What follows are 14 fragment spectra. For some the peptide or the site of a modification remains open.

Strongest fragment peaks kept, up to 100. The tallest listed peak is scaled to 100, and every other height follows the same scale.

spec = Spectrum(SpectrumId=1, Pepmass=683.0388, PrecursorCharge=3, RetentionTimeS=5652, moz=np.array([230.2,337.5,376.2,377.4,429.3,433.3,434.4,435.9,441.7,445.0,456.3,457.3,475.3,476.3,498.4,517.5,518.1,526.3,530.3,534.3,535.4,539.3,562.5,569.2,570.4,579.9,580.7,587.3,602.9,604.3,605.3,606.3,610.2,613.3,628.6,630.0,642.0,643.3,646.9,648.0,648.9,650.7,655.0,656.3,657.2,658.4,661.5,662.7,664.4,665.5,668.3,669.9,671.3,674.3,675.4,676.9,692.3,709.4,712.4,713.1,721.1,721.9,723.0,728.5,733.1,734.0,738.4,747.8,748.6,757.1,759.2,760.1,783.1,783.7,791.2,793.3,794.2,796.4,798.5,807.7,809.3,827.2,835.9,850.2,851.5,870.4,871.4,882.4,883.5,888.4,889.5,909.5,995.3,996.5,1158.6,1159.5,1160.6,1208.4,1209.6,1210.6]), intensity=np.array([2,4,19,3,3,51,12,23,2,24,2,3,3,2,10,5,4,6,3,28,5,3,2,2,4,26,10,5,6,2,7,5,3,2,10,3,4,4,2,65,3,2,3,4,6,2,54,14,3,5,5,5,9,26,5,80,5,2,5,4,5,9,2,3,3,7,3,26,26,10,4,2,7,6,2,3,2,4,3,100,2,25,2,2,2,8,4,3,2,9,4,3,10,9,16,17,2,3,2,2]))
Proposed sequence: [TMT6plex]-VYTC[Carbamidomethyl]EIYPVSATGK[TMT6plex] selected as M+1 - 99%
Ions assigned:
m/z 376.2: y1
m/z 377.4: y1 isotope
m/z 433.3: y2
m/z 434.4: y2 isotope
m/z 435.9: y7-H2O(2+)
m/z 445.0: y7(2+)
m/z 498.4: b6(2+)
m/z 526.3: y8(2+)
m/z 534.3: y3
m/z 535.4: y3 isotope
m/z 579.9: b7(2+)
m/z 587.3: y4-H2O
m/z 605.3: y4
m/z 628.6: b8(2+)
m/z 674.3: y5-H2O
m/z 676.9: precursor-H2O(3+)
m/z 692.3: y5
m/z 747.8: b11-H2O(2+)
m/z 757.1: b11(2+)
m/z 807.7: b12(2+)
m/z 835.9: b13(2+)
m/z 882.4: b5
m/z 888.4: y7
m/z 889.5: y7 isotope
m/z 1158.6: b7

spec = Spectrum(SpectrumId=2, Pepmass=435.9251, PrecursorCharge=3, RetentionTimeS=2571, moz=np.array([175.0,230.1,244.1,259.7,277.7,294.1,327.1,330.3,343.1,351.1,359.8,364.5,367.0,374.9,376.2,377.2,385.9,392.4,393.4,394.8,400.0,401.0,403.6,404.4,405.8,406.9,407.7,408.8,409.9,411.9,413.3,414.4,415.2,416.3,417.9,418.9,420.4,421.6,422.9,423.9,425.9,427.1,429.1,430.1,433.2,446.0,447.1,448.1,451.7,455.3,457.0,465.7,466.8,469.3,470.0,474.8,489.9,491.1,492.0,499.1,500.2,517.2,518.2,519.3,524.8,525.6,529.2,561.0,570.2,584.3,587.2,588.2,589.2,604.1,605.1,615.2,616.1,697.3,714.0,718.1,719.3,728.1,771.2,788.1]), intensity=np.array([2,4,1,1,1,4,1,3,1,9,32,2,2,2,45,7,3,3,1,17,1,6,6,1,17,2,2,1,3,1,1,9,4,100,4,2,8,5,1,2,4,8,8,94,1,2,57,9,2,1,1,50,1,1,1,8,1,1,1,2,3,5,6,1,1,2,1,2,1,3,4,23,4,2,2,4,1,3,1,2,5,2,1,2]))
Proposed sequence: unidentified

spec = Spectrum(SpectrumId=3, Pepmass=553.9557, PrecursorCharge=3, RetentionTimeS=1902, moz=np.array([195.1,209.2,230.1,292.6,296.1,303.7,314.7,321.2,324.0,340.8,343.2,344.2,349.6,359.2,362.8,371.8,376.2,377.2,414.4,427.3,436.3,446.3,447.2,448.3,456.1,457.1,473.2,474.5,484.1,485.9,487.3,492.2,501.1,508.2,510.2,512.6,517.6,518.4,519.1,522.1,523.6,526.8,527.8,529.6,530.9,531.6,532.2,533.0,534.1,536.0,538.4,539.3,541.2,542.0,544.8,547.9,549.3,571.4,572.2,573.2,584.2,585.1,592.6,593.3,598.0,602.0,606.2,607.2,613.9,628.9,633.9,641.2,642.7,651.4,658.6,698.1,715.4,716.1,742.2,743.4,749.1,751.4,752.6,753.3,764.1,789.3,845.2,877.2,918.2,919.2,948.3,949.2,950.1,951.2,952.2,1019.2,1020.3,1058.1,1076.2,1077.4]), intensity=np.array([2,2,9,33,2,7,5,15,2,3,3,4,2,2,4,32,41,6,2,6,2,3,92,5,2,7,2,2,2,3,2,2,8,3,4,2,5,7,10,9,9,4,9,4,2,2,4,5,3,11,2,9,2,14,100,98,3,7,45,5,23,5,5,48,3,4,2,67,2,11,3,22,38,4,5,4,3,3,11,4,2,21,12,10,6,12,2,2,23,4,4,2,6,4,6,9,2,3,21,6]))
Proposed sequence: [TMT6plex]-NLN[Deamidated]GC[Carbamidomethyl]ETGHAK[TMT6plex] - 98%
Ions assigned:
m/z 292.6: y3(2+)
m/z 321.2: y4(2+)
m/z 371.8: y5(2+)
m/z 376.2: y1
m/z 377.2: y1 isotope
m/z 436.3: y6(2+)
m/z 447.2: y2
m/z 448.3: y2 isotope
m/z 457.1: b2
m/z 501.1: b7-H2O(2+)
m/z 544.8: y8(2+)
m/z 547.9: precursor-H2O(3+)
m/z 572.2: b3
m/z 573.2: b3 isotope
m/z 584.2: y3
m/z 585.1: y3 isotope
m/z 593.3: y9-H2O(2+)
m/z 607.2: b9(2+)
m/z 641.2: y4
m/z 642.7: b10(2+)
m/z 742.2: y5
m/z 743.4: y5 isotope
m/z 789.3: b5
m/z 918.2: b6
m/z 919.2: b6 isotope
m/z 1019.2: b7
m/z 1020.3: b7 isotope
m/z 1076.2: b8

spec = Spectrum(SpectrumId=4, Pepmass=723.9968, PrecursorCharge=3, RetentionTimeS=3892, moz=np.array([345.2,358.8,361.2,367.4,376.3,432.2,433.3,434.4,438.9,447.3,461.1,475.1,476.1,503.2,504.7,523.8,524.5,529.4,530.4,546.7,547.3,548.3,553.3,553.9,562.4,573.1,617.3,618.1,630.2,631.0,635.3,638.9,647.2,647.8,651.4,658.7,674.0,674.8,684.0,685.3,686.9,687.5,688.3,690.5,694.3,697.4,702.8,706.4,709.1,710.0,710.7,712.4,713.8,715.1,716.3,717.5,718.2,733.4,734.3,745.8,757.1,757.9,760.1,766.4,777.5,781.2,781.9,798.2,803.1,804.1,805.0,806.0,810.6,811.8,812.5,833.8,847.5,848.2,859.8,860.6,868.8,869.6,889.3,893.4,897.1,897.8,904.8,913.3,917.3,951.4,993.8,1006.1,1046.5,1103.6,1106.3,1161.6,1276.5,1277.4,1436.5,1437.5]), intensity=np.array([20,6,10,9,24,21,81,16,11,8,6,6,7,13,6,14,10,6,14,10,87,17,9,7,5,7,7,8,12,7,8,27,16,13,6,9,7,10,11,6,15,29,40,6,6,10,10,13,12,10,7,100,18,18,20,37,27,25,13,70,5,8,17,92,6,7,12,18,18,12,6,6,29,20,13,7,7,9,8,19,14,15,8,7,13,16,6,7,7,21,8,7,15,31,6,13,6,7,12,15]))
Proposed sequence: [TMT6plex]-MAAGNENEDDC[Carbamidomethyl]WNGK[TMT6plex] selected as M+1 - 99%
Ions assigned:
m/z 361.2: b1
m/z 376.3: y1
m/z 432.2: b2
m/z 433.3: y2
m/z 434.4: y2 isotope
m/z 447.3: y5(2+)
m/z 503.2: b3
m/z 504.7: y6(2+)
m/z 523.8: b8(2+)
m/z 547.3: y3
m/z 548.3: y3 isotope
m/z 562.4: y7(2+)
m/z 638.9: b10(2+)
m/z 684.0: y9(2+)
m/z 716.3: y4-NH3
m/z 717.5: precursor-H2O(3+)
m/z 733.4: y4
m/z 734.3: y4 isotope
m/z 833.8: y12(2+)
m/z 859.8: b13-H2O(2+)
m/z 868.8: b13(2+)
m/z 869.6: y13(2+)
m/z 893.4: y5
m/z 904.8: y14(2+)
m/z 917.3: b7
m/z 1046.5: b8
m/z 1276.5: b10
m/z 1436.5: b11

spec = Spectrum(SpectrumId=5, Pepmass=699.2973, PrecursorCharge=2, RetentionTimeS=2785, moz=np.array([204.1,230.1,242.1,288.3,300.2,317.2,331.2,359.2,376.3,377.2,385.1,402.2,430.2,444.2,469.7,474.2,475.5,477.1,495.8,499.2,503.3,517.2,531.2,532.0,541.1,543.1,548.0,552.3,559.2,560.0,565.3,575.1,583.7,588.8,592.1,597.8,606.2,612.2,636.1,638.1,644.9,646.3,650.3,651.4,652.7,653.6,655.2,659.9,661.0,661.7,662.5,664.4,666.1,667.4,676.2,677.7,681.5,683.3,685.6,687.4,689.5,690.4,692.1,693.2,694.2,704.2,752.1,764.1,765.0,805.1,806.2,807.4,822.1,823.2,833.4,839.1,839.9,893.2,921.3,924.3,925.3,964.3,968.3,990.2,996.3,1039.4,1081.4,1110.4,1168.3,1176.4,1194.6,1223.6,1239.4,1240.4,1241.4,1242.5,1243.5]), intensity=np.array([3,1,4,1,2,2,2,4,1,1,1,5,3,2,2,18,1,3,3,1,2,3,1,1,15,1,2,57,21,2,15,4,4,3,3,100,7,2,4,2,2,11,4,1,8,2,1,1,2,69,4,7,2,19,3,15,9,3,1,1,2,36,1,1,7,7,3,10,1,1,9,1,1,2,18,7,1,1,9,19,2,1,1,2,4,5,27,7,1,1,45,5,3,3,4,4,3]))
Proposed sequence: [TMT6plex]-EAESC[Carbamidomethyl]DC[Carbamidomethyl]LQG - 99%
Ions assigned:
m/z 204.1: y2
m/z 317.2: y3
m/z 359.2: b1
m/z 402.2: a2
m/z 430.2: b2
m/z 477.1: y4
m/z 541.1: b3-H2O
m/z 559.2: b3
m/z 560.0: b3 isotope
m/z 575.1: y5-NH3
m/z 592.1: y5
m/z 646.3: b4
m/z 690.4: precursor-H2O(2+)
m/z 752.1: y6
m/z 806.2: b5
m/z 807.4: b5 isotope
m/z 921.3: b6
m/z 1039.4: y9
m/z 1081.4: b7
m/z 1194.6: b8

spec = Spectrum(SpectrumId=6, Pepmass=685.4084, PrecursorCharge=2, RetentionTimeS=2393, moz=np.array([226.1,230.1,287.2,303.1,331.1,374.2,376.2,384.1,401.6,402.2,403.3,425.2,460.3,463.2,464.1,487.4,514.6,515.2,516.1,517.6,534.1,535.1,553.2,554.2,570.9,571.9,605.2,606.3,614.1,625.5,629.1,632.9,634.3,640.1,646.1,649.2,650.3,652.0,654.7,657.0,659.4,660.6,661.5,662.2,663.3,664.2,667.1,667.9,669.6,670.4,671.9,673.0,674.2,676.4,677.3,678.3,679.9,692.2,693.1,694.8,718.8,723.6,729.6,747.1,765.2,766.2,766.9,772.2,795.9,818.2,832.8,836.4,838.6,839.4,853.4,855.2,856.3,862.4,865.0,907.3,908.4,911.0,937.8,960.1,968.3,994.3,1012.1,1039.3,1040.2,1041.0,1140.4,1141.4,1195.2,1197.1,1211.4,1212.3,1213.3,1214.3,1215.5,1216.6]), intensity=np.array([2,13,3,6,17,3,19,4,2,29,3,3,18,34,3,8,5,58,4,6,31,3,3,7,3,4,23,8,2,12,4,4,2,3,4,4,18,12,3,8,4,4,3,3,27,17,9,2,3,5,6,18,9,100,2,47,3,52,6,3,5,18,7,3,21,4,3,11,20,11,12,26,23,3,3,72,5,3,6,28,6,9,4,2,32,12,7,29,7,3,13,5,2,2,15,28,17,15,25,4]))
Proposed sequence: [TMT6plex]-TALYSAASK[TMT6plex] - 99%
Ions assigned:
m/z 331.1: b1
m/z 374.2: a2
m/z 376.2: y1
m/z 384.1: b2-H2O
m/z 402.2: b2
m/z 403.3: b2 isotope
m/z 463.2: y2
m/z 464.1: y2 isotope
m/z 515.2: b3
m/z 534.1: y3
m/z 535.1: y3 isotope
m/z 605.2: y4
m/z 606.3: y4 isotope
m/z 650.3: a4
m/z 676.4: precursor-H2O(2+)
m/z 678.3: b4
m/z 692.2: y5
m/z 693.1: y5 isotope
m/z 765.2: b5
m/z 766.2: b5 isotope
m/z 818.2: b6-H2O
m/z 836.4: b6
m/z 855.2: y6
m/z 856.3: y6 isotope
m/z 907.3: b7
m/z 908.4: b7 isotope
m/z 968.3: y7
m/z 994.3: b8
m/z 1039.3: y8
m/z 1040.2: y8 isotope

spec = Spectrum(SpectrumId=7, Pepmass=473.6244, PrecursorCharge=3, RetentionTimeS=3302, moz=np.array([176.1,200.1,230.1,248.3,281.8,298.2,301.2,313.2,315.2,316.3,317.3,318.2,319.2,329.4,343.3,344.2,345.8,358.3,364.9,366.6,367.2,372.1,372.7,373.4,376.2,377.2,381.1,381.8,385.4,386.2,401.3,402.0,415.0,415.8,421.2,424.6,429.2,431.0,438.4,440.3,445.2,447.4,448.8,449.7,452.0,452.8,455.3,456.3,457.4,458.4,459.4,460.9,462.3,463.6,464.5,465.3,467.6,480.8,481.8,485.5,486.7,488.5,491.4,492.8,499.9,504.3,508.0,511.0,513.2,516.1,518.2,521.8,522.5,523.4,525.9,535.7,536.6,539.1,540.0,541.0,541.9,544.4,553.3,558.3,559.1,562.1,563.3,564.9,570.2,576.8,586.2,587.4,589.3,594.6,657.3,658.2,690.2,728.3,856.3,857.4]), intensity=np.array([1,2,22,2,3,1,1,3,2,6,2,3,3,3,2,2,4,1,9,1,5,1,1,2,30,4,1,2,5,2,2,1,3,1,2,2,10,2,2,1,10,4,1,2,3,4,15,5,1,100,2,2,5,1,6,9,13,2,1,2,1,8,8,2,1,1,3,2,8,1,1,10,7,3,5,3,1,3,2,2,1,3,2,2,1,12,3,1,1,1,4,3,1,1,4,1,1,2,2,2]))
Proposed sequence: [TMT6plex]-QSVIAQWK[TMT6plex] selected as M+1 - 99%
Ions assigned:
m/z 364.9: b5(2+)
m/z 376.2: y1
m/z 377.2: y1 isotope
m/z 429.2: b6(2+) or y5-NH3(2+)
m/z 445.2: b2
m/z 467.6: precursor-H2O(3+)
m/z 521.8: b7(2+) or y7-H2O(2+)
m/z 562.1: y2
m/z 563.3: y2 isotope
m/z 657.3: b4
m/z 658.2: b4 isotope
m/z 728.3: b5

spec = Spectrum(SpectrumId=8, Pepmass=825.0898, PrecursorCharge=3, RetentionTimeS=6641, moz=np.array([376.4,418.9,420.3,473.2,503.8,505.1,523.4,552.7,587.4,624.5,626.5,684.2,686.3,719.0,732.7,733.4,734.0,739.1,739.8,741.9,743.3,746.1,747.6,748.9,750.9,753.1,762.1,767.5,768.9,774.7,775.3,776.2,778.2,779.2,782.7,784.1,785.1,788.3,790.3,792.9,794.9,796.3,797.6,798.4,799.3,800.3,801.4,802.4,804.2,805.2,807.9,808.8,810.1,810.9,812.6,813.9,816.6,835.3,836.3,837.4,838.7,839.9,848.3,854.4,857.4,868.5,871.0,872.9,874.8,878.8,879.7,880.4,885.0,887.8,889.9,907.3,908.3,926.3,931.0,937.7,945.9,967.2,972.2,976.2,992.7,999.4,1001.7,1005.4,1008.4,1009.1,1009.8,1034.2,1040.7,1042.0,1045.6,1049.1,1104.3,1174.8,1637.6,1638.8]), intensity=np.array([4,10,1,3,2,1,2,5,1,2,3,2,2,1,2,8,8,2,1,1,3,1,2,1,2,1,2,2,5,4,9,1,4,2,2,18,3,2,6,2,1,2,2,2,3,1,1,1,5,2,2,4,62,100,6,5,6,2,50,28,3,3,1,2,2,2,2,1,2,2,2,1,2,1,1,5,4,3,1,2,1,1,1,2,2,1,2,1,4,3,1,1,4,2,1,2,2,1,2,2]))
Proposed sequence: [TMT6plex]-GADC[Carbamidomethyl]C[Carbamidomethyl]VLVFDVTAPN[Deamidated]TFK[TMT6plex] - 95%
Ions assigned:
m/z 376.4: y1
m/z 418.9: y5(2+)
m/z 473.2: b3
m/z 523.4: y2
m/z 626.5: b9(2+)
m/z 733.4: b11(2+)
m/z 784.1: b12(2+)
m/z 810.1: b13-H2O(2+)
m/z 836.3: y5
m/z 837.4: y5 isotope
m/z 907.3: y6
m/z 1008.4: y7
m/z 1104.3: b8

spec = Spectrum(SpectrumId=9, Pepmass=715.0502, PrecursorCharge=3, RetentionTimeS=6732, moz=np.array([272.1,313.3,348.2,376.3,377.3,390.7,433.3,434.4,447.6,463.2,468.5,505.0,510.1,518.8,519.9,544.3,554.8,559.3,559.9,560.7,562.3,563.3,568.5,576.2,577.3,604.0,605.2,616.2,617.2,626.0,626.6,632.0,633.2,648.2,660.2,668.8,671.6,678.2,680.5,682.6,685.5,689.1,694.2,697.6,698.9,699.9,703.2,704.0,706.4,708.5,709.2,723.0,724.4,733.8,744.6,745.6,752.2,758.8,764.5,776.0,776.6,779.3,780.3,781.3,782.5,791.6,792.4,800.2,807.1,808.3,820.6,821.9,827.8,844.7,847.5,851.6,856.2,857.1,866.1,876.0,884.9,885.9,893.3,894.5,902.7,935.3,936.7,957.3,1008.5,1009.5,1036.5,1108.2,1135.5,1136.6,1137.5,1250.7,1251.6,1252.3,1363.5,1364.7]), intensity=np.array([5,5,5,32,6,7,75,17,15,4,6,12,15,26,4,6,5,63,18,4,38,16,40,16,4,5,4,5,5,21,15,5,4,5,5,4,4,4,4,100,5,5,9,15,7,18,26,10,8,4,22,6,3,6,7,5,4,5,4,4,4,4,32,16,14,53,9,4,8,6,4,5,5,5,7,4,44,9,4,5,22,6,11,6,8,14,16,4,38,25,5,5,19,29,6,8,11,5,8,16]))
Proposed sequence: [TMT6plex]-TTDIFQTVDLW[Dioxidation]EGK[TMT6plex] - 90%
Ions assigned:
m/z 376.3: y1
m/z 377.3: y1 isotope
m/z 433.3: y2
m/z 434.4: y2 isotope
m/z 447.6: y5(2+)
m/z 505.0: y6(2+)
m/z 518.8: b7(2+)
m/z 544.3: y3-H2O
m/z 559.3: b8-H2O(2+)
m/z 562.3: y3
m/z 563.3: y3 isotope
m/z 568.5: b8(2+)
m/z 626.0: b9(2+)
m/z 668.8: y9(2+)
m/z 682.6: b10(2+)
m/z 709.2: precursor-H2O(3+)
m/z 780.3: y4
m/z 781.3: y4 isotope
m/z 791.6: b11(2+)
m/z 856.2: b12(2+) or y12(2+)
m/z 884.9: b13(2+)
m/z 893.3: y5
m/z 894.5: y5 isotope
m/z 935.3: b6
m/z 1008.5: y6
m/z 1009.5: y6 isotope
m/z 1036.5: b7
m/z 1135.5: b8
m/z 1250.7: b9
m/z 1363.5: b10

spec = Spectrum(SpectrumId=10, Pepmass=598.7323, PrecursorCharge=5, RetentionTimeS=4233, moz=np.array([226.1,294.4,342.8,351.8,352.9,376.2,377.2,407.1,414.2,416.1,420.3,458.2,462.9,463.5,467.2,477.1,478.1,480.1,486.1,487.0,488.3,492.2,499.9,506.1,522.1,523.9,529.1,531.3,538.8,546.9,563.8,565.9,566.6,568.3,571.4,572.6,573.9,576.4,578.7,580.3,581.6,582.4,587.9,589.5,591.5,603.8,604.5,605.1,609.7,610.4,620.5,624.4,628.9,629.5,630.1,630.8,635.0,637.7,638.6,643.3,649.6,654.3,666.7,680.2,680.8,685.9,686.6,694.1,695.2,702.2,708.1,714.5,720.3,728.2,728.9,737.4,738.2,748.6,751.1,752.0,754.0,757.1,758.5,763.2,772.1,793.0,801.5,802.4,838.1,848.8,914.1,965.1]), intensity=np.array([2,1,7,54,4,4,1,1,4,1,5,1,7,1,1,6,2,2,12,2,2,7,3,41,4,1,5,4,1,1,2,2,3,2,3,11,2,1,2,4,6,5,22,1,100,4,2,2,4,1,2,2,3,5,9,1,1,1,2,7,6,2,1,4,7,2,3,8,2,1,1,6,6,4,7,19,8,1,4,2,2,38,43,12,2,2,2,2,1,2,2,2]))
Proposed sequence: [TMT6plex]-K[TMT6plex]ETSAPSVQEPTLTETEPQTK[TMT6plex] selected as M+1 - 99%
Ions assigned:
m/z 351.8: y4(2+)
m/z 376.2: y1
m/z 377.2: y1 isotope
m/z 630.1: b8(2+)
m/z 737.4: y11(2+)
m/z 758.5: b10(2+)

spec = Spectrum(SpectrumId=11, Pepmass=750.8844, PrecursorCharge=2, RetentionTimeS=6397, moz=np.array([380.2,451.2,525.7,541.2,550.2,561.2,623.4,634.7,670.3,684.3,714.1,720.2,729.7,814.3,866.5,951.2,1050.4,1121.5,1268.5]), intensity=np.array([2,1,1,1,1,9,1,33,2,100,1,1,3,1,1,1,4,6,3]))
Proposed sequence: [TMT6plex]-TVMENFVAFVD - 90%
Ions assigned:
m/z 380.2: y3
m/z 451.2: y4
m/z 561.2: b3
m/z 1050.4: b7
m/z 1121.5: b8
m/z 1268.5: b9

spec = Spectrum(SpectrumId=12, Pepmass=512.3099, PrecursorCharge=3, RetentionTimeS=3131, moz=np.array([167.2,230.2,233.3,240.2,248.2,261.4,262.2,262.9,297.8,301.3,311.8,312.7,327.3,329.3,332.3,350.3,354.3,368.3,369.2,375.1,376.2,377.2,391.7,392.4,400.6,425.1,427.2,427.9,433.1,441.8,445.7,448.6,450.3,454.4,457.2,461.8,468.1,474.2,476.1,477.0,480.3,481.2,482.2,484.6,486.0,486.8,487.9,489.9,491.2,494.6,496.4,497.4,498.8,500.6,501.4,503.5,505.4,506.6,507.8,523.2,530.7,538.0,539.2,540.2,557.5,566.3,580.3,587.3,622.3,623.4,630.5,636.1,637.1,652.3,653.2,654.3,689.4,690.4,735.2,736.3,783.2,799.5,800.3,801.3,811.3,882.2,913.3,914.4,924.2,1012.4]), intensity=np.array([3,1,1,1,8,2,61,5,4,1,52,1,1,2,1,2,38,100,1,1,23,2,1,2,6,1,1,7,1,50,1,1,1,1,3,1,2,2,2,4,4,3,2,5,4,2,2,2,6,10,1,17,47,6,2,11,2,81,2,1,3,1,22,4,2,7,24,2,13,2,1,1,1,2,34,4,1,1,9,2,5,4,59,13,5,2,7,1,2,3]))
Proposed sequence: [TMT6plex]-VH[Carbamidomethyl]VIFNYK[TMT6plex] - 90%
Ions assigned:
m/z 262.2: b2(2+)
m/z 311.8: b3(2+)
m/z 368.3: b4(2+)
m/z 376.2: y1
m/z 377.2: y1 isotope
m/z 400.6: y4(2+)
m/z 441.8: b5(2+)
m/z 457.2: y5(2+)
m/z 498.8: b6(2+)
m/z 539.2: y2
m/z 540.2: y2 isotope
m/z 580.3: b7(2+)
m/z 622.3: b3
m/z 623.4: b3 isotope
m/z 653.2: y3
m/z 654.3: y3 isotope
m/z 735.2: b4
m/z 736.3: b4 isotope
m/z 800.3: y4
m/z 801.3: y4 isotope
m/z 913.3: y5
m/z 914.4: y5 isotope
m/z 1012.4: y6

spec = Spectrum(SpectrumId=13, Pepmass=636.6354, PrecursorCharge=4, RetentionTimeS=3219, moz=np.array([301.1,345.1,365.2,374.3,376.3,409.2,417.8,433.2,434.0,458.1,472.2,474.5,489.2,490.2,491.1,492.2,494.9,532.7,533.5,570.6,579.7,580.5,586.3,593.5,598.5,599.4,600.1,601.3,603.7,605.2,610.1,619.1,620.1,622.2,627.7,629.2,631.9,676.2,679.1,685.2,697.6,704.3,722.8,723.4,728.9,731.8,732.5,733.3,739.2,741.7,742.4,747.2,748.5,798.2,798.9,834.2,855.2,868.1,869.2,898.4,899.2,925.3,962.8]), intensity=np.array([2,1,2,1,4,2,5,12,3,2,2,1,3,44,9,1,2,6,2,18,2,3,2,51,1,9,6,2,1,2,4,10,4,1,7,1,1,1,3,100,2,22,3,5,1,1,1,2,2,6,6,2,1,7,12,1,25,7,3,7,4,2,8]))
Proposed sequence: [TMT6plex]-QVGNVTK[TMT6plex]PTVIISQEGGK[TMT6plex] selected as M+1 - 95%
Ions assigned:
m/z 376.3: y1
m/z 417.8: y6(2+)
m/z 433.2: y2
m/z 434.0: y2 isotope
m/z 490.2: y3
m/z 491.1: y3 isotope
m/z 580.5: y9(2+)
m/z 593.5: b7(2+)
m/z 619.1: y4
m/z 620.1: y4 isotope
m/z 798.9: b11(2+)
m/z 855.2: b12(2+)
m/z 898.4: b13(2+)
m/z 962.8: b14(2+)

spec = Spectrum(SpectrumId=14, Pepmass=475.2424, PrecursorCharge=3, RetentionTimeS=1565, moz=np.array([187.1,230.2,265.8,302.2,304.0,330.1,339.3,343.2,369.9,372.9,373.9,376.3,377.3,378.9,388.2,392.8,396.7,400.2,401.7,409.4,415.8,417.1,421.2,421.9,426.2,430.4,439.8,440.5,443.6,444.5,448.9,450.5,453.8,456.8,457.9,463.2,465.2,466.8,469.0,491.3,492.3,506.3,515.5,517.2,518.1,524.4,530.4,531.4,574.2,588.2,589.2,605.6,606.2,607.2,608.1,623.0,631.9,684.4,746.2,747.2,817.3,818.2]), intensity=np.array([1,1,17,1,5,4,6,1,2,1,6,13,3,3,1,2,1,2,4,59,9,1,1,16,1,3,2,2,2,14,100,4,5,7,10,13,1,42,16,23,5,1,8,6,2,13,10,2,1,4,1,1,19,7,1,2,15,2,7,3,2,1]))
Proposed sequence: [TMT6plex]-SAEGGDADDK[TMT6plex] selected as M+1 - 99%
Ions assigned:
m/z 376.3: y1
m/z 377.3: y1 isotope
m/z 409.4: b7(2+)
m/z 453.8: y7(2+)
m/z 457.9: b8-H2O(2+)
m/z 466.8: b8(2+)
m/z 469.0: precursor-H2O(3+)
m/z 491.3: y2
m/z 492.3: y2 isotope
m/z 517.2: b3
m/z 518.1: b3 isotope
m/z 524.4: b9(2+)
m/z 588.2: y3-H2O
m/z 589.2: y3-H2O isotope
m/z 606.2: y3
m/z 607.2: y3 isotope
m/z 746.2: b6
m/z 747.2: b6 isotope

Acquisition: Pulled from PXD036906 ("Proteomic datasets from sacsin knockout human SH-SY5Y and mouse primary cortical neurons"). Sampled organism(s): Mus musculus. Proteolysis: trypsin. Fragment ions were generated by CID. Fragment m/z values are accurate only to about 0.5.